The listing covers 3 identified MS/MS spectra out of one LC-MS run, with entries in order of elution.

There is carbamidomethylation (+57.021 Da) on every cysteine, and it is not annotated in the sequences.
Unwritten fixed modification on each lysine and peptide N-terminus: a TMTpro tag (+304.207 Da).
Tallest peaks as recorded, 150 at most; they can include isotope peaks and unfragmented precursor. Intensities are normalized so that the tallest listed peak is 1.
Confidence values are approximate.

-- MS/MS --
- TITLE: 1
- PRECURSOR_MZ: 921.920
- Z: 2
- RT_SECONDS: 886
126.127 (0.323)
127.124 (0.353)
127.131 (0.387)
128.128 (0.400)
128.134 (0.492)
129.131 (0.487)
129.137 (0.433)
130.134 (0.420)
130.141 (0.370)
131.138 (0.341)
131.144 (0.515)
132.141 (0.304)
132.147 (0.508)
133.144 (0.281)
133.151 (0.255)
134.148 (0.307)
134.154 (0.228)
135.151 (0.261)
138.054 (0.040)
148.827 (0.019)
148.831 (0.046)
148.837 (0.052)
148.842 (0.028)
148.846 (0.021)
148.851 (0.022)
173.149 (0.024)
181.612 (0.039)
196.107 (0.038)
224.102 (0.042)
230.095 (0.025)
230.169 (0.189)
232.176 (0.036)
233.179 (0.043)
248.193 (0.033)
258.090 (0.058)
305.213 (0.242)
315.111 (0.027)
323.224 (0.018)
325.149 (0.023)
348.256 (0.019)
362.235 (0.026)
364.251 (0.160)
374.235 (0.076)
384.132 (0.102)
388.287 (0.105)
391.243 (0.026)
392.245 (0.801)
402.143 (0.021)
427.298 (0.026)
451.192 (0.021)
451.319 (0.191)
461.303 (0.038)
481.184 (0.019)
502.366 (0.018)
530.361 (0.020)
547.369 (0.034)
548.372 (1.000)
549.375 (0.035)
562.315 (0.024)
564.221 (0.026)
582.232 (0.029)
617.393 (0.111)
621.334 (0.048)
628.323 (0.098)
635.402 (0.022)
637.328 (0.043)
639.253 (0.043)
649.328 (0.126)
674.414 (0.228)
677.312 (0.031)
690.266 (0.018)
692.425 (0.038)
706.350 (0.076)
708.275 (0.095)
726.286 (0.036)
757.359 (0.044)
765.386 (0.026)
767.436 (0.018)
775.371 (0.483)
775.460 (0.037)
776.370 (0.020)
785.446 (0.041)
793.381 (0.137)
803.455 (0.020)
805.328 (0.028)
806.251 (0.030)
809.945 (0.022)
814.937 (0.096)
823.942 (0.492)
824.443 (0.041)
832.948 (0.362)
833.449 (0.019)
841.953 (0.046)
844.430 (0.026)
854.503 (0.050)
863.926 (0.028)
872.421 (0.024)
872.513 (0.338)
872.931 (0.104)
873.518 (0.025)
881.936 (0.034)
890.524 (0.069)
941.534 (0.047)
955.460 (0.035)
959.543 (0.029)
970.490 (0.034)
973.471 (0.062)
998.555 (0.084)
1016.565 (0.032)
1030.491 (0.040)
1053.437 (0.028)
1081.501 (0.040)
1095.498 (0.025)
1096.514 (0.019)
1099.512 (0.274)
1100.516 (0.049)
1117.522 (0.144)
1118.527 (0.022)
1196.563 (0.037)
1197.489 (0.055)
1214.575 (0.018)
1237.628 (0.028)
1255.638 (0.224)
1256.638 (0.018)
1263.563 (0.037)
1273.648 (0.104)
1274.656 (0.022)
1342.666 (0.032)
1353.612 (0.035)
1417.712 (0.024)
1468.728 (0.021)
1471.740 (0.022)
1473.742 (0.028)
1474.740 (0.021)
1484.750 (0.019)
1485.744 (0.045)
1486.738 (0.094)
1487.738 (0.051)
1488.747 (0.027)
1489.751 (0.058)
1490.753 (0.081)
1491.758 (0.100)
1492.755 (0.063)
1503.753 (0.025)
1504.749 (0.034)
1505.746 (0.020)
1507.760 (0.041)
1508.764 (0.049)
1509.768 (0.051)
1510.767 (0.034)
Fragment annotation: y_1 451.319 | y_2 548.372 | y_6 970.490 | b_1 392.245 | b_3 649.328 | b_4 706.350 | y_2-H2O 530.361 | y_3-H3PO4 617.393 | y_4-H3PO4 674.414 | y_5-H3PO4 775.460 | y_6-H3PO4 872.513 | y_10-H3PO4 1353.612 | y_10-H3PO4^2 677.312 | b_5-H3PO4 775.371 | b_6-H3PO4 872.421 | b_7-H3PO4 973.471 | b_7-H2O 1053.437 | b_8-H3PO4 1030.491 | b_9-H3PO4 1197.489 | a_1 364.251 | a_2 461.303 | a_3 621.334 | precursor-H3PO4^2 872.931 | internal-PC-CO 230.095 | internal-PC 258.090 | internal-PCG 315.111 | whole tag 305.213 | tag reporter 126.127 | tag reporter 127.124 | tag reporter 127.131 | tag reporter 128.128 | tag reporter 128.134 | tag reporter 129.131 | tag reporter 129.137 | tag reporter 130.134 | tag reporter 130.141 | tag reporter 131.138 | tag reporter 131.144 | tag reporter 132.141 | tag reporter 132.147 | tag reporter 133.144 | tag reporter 133.151 | tag reporter 134.148 | tag reporter 134.154 | tag reporter 135.151 | y_2 M+1 549.375 | b_5-H3PO4 M+1 776.370 | y_6-H3PO4 M+1 873.518
Proposed peptide: SPCGS[Phospho]PTGS[Phospho]PK
Confidence in the match: 0.95
Lower-ranked matches: none found
Explained intensity: 67%; Neutral mass: 1841.825 Da

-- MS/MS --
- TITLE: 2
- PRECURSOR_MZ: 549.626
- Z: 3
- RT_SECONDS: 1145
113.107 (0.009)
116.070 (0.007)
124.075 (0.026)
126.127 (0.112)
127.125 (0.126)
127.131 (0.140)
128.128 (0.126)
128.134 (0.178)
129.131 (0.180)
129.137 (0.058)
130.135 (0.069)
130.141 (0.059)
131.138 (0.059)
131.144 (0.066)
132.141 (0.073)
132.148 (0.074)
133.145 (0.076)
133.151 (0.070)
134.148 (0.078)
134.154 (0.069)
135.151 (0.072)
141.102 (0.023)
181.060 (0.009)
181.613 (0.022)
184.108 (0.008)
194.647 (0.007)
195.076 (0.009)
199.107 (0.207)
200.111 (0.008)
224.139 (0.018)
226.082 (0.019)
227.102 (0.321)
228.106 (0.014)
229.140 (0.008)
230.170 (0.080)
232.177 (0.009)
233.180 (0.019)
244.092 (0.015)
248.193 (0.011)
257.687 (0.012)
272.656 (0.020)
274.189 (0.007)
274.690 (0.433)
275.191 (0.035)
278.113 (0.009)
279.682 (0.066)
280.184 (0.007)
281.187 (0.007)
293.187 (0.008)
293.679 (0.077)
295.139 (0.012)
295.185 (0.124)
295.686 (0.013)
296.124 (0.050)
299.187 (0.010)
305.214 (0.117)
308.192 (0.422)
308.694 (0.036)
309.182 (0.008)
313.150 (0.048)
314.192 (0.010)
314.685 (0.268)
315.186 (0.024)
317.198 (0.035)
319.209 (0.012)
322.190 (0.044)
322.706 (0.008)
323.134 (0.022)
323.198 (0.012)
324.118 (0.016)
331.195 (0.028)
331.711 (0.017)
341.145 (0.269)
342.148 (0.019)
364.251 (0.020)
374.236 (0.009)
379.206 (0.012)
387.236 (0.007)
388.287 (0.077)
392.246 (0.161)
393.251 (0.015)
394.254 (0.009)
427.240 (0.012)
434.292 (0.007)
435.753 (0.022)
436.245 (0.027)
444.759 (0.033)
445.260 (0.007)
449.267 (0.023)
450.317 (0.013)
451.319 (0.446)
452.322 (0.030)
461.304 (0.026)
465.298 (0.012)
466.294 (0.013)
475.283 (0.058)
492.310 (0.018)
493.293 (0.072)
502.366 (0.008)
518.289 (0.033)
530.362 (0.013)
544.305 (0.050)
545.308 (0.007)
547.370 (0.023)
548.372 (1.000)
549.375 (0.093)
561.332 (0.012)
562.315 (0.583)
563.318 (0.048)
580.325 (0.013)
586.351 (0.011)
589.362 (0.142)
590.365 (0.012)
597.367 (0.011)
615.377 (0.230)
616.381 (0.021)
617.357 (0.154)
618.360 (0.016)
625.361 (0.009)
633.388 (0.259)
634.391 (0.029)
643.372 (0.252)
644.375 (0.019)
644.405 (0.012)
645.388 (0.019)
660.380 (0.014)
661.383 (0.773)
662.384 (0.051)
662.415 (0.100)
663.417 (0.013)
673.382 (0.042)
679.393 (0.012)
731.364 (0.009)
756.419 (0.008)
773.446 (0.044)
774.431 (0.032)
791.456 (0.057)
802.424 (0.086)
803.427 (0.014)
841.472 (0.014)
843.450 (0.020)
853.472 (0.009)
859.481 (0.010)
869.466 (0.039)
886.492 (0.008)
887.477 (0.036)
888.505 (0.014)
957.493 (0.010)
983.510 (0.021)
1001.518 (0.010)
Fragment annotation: y_1 451.319 | y_2^2 274.690 | y_3 662.415 | y_3^2 331.711 | y_4 791.456 | y_5 888.505 | y_5^2 444.759 | b_1 392.246 | b_2 493.293 | y_1-NH3 434.292 | y_2-H2O 530.362 | y_3-H2O 644.405 | y_3-NH3 645.388 | y_3-NH3^2 323.198 | y_4-H2O 773.446 | y_4-NH3 774.431 | y_5-H2O^2 435.753 | y_5-NH3^2 436.245 | b_2-H2O 475.283 | b_3-H3PO4 562.315 | b_4-H3PO4 661.383 | b_6-H3PO4 887.477 | b_7-H3PO4 1001.518 | a_1 364.251 | a_2 465.298 | internal-PE-CO 199.107 | internal-EN-H2O 226.082 | internal-PE 227.102 | internal-EN 244.092 | internal-PEN-H2O 323.134 | internal-PEN 341.145 | whole tag 305.214 | tag reporter 126.127 | tag reporter 127.125 | tag reporter 127.131 | tag reporter 128.128 | tag reporter 128.134 | tag reporter 129.131 | tag reporter 129.137 | tag reporter 130.135 | tag reporter 130.141 | tag reporter 131.138 | tag reporter 131.144 | tag reporter 132.141 | tag reporter 132.148 | tag reporter 133.145 | tag reporter 133.151 | tag reporter 134.148 | tag reporter 134.154 | tag reporter 135.151 | internal-PE-CO M+1 200.111 | internal-PE M+1 228.106 | y_2^2 M+1 275.191 | internal-PEN M+1 342.148 | b_1 M+1 393.251 | b_1 M+2 394.254 | y_5^2 M+1 445.260 | y_1 M+1 452.322 | b_3-H3PO4 M+1 563.318 | b_4-H3PO4 M+1 662.384 | y_3 M+1 663.417
Proposed peptide: STS[Phospho]VPENPK
Confidence in the match: 0.98
Lower-ranked matches: none found
Explained intensity: 56%; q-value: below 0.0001; Neutral mass: 1645.856 Da

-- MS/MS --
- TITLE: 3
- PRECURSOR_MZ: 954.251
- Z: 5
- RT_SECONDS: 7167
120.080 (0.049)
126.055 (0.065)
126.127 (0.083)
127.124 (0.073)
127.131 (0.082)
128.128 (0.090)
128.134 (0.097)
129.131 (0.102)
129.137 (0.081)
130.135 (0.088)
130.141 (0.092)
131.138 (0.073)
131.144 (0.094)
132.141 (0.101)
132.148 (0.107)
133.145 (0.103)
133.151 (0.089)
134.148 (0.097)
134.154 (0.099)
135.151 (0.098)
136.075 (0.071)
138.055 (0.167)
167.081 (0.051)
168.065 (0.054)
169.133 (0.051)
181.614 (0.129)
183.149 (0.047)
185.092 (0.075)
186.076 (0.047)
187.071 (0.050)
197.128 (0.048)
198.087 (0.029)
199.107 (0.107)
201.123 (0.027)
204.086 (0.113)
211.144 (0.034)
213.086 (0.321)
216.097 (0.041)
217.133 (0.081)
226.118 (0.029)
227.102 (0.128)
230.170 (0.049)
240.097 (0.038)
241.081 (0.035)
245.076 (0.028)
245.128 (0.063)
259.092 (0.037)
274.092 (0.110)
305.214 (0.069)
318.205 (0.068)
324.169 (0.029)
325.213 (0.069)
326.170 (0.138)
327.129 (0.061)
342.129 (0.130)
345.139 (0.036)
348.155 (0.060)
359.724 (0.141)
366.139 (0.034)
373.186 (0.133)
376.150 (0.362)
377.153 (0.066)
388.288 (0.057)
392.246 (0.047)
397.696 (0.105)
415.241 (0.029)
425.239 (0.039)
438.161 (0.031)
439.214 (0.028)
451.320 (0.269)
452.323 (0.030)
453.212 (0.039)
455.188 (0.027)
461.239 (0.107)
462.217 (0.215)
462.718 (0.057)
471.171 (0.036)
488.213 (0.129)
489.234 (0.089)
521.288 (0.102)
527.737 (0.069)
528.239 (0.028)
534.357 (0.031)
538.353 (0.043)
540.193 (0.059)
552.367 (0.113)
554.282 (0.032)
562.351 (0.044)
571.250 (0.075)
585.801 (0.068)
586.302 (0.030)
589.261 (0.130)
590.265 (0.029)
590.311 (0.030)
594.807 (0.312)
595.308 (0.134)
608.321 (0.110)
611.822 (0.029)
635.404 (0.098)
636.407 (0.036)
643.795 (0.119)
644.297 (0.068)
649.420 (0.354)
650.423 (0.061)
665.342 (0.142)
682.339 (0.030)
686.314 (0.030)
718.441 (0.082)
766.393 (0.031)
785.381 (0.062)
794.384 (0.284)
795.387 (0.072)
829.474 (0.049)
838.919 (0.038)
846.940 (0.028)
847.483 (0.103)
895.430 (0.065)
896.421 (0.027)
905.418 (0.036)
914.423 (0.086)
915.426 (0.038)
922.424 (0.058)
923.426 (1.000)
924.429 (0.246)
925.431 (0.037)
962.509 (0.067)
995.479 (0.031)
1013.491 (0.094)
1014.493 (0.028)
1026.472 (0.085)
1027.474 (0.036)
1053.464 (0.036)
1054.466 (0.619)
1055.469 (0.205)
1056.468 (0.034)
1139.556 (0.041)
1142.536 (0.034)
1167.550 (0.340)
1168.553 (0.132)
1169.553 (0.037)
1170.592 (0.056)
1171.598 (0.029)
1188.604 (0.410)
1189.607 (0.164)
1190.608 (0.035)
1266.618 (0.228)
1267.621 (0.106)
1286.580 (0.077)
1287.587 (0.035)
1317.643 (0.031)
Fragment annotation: y_1 451.320 | y_2 552.367 | y_3 649.420 | y_3^2 325.213 | y_8 1286.580 | y_8^2 643.795 | b_1 392.246 | b_2 521.288 | b_3 608.321 | b_4 665.342 | b_5 794.384 | b_6 923.426 | b_7 1054.466 | b_8 1167.550 | b_9 1266.618 | y_2-H2O 534.357 | y_4-H3PO4 718.441 | y_4-H3PO4^2 359.724 | y_5-H3PO4 847.483 | y_6-H3PO4 962.509 | y_8-H3PO4 1188.604 | y_8-H3PO4^2 594.807 | y_12-H3PO4^2 838.919 | b_3-H2O 590.311 | b_6-H2O 905.418 | a_5 766.393 | a_6 895.430 | a_7 1026.472 | a_8 1139.556 | internal-VP-CO 169.133 | internal-LP-CO 183.149 | internal-PD-CO 185.092 | internal-GE 187.071 | internal-VP 197.128 | internal-NT-H2O 198.087 | internal-TP 199.107 | internal-LP 211.144 | internal-PD 213.086 | internal-NT 216.097 | internal-PF-CO 217.133 | internal-PE 227.102 | internal-EE-H2O 241.081 | internal-ED 245.076 | internal-PF 245.128 | internal-EE 259.092 | internal-PVE 326.170 | internal-QDT-H2O 327.129 | internal-PED 342.129 | internal-QDT 345.139 | internal-PFQ 373.186 | internal-PDY 376.150 | internal-PVEV 425.239 | internal-PEDE 471.171 | internal-PFQD 488.213 | internal-LPDY 489.234 | internal-PVEVE 554.282 | internal-PFQDT 589.261 | internal-PVEVEQ 682.339 | internal-PFQDTP 686.314 | imm F 120.080 | imm Y 136.075 | whole tag 305.214 | tag reporter 126.127 | tag reporter 127.124 | tag reporter 127.131 | tag reporter 128.128 | tag reporter 128.134 | tag reporter 129.131 | tag reporter 129.137 | tag reporter 130.135 | tag reporter 130.141 | tag reporter 131.138 | tag reporter 131.144 | tag reporter 132.141 | tag reporter 132.148 | tag reporter 133.145 | tag reporter 133.151 | tag reporter 134.148 | tag reporter 134.154 | tag reporter 135.151 | internal-PDY M+1 377.153 | y_1 M+1 452.323 | internal-PFQDT M+1 590.265 | y_8-H3PO4^2 M+1 595.308 | y_8^2 M+1 644.297 | y_3 M+1 650.423 | b_5 M+1 795.387 | b_6 M+1 924.429 | b_6 M+2 925.431 | a_7 M+1 1027.474 | b_7 M+1 1055.469 | b_7 M+2 1056.468 | b_8 M+1 1168.553 | b_8 M+2 1169.553 | y_8-H3PO4 M+1 1189.607 | y_8-H3PO4 M+2 1190.608 | b_9 M+1 1267.621 | y_8 M+1 1287.587
Proposed peptide: SESGEEMLVPFQDTPVEVEQNTELPDYLPEDES[Phospho]PTK
Confidence in the match: 0.90
Lower-ranked matches: none found
Explained intensity: 79%; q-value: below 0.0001; Neutral mass: 4766.219 Da

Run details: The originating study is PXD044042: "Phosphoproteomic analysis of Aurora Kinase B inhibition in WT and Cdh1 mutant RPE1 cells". This sample is of Homo sapiens origin. Urea lysis, reduction/alkylation, LysC/trypsin digestion, TMT16 labelling, pooling, Fe-NTA phosphopeptide enrichment, StageTip desalting; hrMS2 on Orbitrap Eclipse (flow-through fractionated by basic reverse phase for RTS-SPS-MS3). Sample details: strain: RPE1; material: cells; tmt mix: wild type and Cdh1 mutant, barasertib and untreated. The sample was digested using trypsin. Mass spectrometer: Orbitrap Eclipse. Fragmentation method: HCD.